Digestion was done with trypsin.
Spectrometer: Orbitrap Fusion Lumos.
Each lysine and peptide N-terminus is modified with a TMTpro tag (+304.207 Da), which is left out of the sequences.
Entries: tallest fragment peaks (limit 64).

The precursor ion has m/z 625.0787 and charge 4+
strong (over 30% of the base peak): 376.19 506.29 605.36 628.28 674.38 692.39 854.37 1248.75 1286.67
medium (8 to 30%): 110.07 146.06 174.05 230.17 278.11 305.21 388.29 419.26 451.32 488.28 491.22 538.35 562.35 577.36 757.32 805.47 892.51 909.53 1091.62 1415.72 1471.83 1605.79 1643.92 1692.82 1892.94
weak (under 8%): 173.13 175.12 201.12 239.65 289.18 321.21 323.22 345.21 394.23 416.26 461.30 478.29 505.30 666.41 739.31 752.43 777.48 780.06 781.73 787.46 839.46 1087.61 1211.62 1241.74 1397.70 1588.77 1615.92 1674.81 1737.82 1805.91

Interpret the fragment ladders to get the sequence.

Precursor: m/z 625.0787; charge: 4+; neutral mass: 2496.286 Da.

For the y series, read from the C-terminus and start from water plus a proton (19.018):
y1 175.12: +156.10 = R
y ion 376.19: +201.07 = tentatively N + S, order unknown
y ion 491.22: +115.03 = D
y ion 628.28: +137.06 = H
y ion 757.32: +129.04 = E
y ion 854.37: +97.05 = P
y ion 1286.67: +432.30 = K(+304.21)
y ion 1415.72: +129.05 = E
y ion 1605.79: +190.07 = W(+3.99)
y ion 1692.82: +87.03 = S
y ion 1805.91: +113.09 = L/I
y ion 1892.94: +87.03 = S
Delta mass, final y ion to intact peptide (MH+): 604.35 = an open gap

The b ions, taken from the N-terminus, build up from a proton (1.007):
b1 419.26: +418.25 = N with the terminal +304.21
b2 506.29: +87.03 = S
b3 605.36: +99.07 = V
b4 692.39: +87.03 = S
b5 805.47: +113.08 = L/I
b6 892.51: +87.04 = S
b ion 1211.62: +319.11 = an open gap
b ion 1643.92: +432.30 = K(+304.21)

Together the steps give NSVSLSW(+3.99)EKPEHD<gap 201.07>R, with each open stretch written as its mass. Leu and Ile weigh the same, so both are written L.

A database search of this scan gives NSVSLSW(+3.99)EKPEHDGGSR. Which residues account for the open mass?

201.07: GGS, 201.075 by calculation
Peptide mass: 2496.285 Da (calculated).

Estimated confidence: 0.90
Fragment assignments: 854.37 y8, 692.39 b4, 506.29 b2, 674.38 b4-18, 376.19 y4, 628.28 y6, 605.36 b3, 1286.67 y9, 1692.82 y12, 305.21 tag ion, 805.47 b5, 419.26 b1, 491.22 y5, 1415.72 y10, 488.28 b2-18, 1643.92 b9, 562.35 internal-EK, 1892.94 y14, 1605.79 y11, 892.51 b6, 278.11 internal-SW(+3.99), 110.07 immonium H, 757.32 y7, 577.36 a3, 839.46 internal-SW(+3.99)EK, 1588.77 y11-17, 752.43 internal-W(+3.99)EK, 175.12 y1, 787.46 b5-18, 478.29 a2, 1615.92 a9, 1805.91 y13, 201.12 internal-SL, 173.13 internal-SL-28, 1397.70 y10-18, 777.48 a5, 1674.81 y12-18, 1211.62 b8, 739.31 y7-18